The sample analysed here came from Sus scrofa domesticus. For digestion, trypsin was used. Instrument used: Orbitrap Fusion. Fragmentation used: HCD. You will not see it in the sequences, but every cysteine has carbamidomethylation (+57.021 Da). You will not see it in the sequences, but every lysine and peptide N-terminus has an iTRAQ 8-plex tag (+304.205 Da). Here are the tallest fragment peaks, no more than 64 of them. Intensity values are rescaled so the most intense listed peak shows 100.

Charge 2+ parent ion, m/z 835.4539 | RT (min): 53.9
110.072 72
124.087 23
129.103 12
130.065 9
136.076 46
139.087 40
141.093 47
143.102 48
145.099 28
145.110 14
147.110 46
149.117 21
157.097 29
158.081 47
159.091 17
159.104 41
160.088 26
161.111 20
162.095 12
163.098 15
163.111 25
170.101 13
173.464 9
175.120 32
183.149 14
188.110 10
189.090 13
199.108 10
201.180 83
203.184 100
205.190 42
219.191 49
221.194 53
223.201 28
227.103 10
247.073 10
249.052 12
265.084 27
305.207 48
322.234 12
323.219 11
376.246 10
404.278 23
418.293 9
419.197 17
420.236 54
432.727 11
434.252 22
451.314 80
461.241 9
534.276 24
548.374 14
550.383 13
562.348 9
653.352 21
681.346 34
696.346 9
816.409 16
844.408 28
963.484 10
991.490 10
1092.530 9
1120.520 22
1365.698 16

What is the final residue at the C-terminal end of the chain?
Lysine, written K.

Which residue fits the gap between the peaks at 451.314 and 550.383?
Between the peaks lies a gap of 99.069, matching valine (V), for which the residue mass is 99.068.

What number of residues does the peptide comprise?
It has 8 residues.

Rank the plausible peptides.
#1 DNFYFEVK: secure

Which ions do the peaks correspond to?
136.08: Y immonium, 420.24: b1, 451.31: y1, 534.28: b2, 550.38: y2, 653.35: a3, 681.35: b3, 816.41: a4, 844.41: b4, 1120.52: b6

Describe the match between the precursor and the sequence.
The calculated m/z equals 835.4559; accordingly, the error equals -2.4 ppm.